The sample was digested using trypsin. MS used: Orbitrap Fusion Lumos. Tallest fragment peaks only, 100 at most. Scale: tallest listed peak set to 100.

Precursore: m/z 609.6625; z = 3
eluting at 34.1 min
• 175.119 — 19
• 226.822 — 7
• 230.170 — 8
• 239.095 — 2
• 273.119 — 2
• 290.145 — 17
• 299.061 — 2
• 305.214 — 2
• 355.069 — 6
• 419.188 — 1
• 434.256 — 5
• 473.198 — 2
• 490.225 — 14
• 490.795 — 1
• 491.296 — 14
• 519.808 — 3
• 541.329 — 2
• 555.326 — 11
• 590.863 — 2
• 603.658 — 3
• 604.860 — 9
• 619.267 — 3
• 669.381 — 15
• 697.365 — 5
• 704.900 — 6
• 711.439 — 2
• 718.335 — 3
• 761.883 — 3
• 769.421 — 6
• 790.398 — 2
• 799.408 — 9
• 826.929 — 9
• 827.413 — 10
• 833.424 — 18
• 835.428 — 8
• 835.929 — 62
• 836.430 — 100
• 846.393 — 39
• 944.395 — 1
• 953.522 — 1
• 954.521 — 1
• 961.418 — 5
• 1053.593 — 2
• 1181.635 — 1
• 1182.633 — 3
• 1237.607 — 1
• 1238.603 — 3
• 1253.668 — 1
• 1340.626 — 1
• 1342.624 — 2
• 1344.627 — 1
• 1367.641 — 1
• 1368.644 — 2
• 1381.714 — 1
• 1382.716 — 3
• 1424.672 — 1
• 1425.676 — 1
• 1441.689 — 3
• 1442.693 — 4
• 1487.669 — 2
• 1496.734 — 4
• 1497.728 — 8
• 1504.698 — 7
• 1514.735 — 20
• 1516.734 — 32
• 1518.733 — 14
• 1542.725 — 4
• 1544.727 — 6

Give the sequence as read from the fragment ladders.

The precursor appears at m/z 609.6625 with charge 3+; its neutral mass is 1825.966 Da.

y fragments, read from the C-terminus, starting with one water and one proton (19.018):
y1 175.119: +156.101 = R
y2 290.145: +115.026 = D
y3 419.188: +129.043 = E
y4 490.225: +71.037 = A
y5 619.267: +129.042 = E
y6 718.335: +99.068 = V
y ion 846.393: +128.058 = perhaps Q, or A + G (order unknown)
y ion 961.418: +115.025 = D
Taking the last y ion from MH+ leaves 865.55 = perhaps E + K(+304.21), after taking off the terminal +304.21 (order unknown)

The steps fix [gap 865.55]D[gap 128.058]VEAEDR, where a mass stands for residues that they leave open.

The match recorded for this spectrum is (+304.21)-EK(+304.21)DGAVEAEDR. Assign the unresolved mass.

(+304.21)-EK(+304.21) weighs 865.552, for the gap of 865.55.
GA weighs 128.059, for the gap of 128.058.
Total: 1825.967 Da calculated, 1825.966 Da from the precursor.

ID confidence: confident
Fragment matches: 175.119 y1, 273.119 y2-NH3, 290.145 y2, 305.214 cleaved tag, 419.188 y3, 434.256 b1, 473.198 y4-NH3, 490.225 y4, 491.296 b3 2+, 519.808 b4 2+, 555.326 b5 2+, 603.658 precursor-H2O 3+, 604.860 b6 2+, 619.267 y5, 669.381 b7 2+, 697.365 y10 2+, 704.900 b8 2+, 718.335 y6, 769.421 b9 2+, 826.929 b10 2+, 846.393 y8, 944.395 y9-NH3, 961.418 y9